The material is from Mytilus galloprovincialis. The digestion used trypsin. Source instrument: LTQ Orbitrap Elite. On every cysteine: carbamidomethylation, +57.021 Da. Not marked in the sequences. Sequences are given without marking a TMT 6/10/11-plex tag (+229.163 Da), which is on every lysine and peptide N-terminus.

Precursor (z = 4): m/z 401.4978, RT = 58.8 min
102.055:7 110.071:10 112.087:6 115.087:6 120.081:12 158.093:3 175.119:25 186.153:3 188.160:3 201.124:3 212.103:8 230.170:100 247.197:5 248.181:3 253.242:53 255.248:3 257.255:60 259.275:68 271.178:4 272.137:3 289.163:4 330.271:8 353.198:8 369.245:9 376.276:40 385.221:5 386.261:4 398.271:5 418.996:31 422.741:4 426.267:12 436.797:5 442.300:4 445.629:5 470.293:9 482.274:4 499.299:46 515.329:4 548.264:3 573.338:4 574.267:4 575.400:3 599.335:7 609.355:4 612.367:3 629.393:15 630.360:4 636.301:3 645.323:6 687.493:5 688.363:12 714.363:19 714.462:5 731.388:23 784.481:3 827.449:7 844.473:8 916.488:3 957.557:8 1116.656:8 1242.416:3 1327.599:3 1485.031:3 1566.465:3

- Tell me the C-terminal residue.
  It is lysine (K).

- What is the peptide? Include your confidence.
  RTEDLLNRK
Match confidence: 0.99

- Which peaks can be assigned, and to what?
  [(230.170, "tag ion"), (376.276, "y1+"), (731.388, "b4+"), (714.363, "b4-NH3+"), (629.393, "y3-NH3+"), (470.293, "b2-NH3+"), (1116.656, "y7+"), (957.557, "b6+"), (844.473, "b5+"), (102.055, "imm. E"), (827.449, "b5-NH3+"), (599.335, "b3-NH3+"), (112.087, "imm. R-NH3"), (436.797, "y5++"), (422.741, "b5++"), (609.355, "y8++")]

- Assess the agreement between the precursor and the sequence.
  From the calculated m/z, 401.4977, an error of +0.1 ppm follows.

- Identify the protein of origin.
  Fused (MGAL_10B022898, A0A8B6E5F5), residues 927 to 935.

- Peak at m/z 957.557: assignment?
  It is b6+ at m/z 957.557: the first 6 residues (RTEDLL), charge 1+.

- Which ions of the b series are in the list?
  b4, b5 and b6.